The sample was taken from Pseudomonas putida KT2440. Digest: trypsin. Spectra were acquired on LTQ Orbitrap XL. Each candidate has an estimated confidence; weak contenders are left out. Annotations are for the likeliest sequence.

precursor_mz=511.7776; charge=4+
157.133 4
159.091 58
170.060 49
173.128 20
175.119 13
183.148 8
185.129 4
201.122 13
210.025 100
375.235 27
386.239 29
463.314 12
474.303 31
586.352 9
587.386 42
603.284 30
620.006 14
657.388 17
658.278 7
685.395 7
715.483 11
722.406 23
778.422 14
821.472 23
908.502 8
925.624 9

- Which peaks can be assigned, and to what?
  175.119 y1
375.235 y3
474.303 y4
587.386 y5
715.483 y6
925.624 y8
463.314 y8 2+
685.395 y11 2+
778.422 y13 2+
620.006 y16 3+
658.278 b6-NH3
173.128 int. IS-CO
201.122 int. IS
159.091 W immonium

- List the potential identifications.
  WSSKDAWEEPLKLVISR
Est. probability: 0.99

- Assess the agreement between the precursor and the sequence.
  m/z calculated: 511.7770. Resulting error: +1.2 ppm.

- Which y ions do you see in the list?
  y1, y3, y4, y5, y6, y8, y11, y13 and y16.